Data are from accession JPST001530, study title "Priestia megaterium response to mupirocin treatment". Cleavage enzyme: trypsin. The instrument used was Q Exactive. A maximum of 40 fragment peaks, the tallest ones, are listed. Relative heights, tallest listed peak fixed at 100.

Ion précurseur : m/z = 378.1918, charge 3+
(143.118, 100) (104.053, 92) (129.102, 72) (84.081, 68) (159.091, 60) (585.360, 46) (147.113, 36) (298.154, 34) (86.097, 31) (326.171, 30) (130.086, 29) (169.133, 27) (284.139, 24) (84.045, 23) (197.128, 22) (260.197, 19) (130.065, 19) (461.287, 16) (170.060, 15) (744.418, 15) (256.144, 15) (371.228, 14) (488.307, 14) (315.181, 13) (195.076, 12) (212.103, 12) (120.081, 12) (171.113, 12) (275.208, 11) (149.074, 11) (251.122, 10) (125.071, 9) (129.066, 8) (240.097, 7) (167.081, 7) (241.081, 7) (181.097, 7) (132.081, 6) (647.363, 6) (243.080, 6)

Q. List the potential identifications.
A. MQEPWWKK
Posterior probability: 99%
Next best: none found

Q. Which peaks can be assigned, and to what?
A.
- 84.045: imm. E-H2O
- 84.081: imm. K-NH3
- 104.053: imm. M
- 129.102: y(1)-H2O
- 130.086: y(1)-NH3
- 147.113: y(1)
- 159.091: imm. W
- 243.080: b(2)-NH3
- 275.208: y(2)
- 461.287: y(3)
- 647.363: y(4)
- 744.418: y(5)

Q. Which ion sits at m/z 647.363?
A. Assignment for m/z 647.363: y(4), i.e. the last 4 residues (WWKK), charge 1+.

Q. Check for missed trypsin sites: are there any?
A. 1 in total, after K7.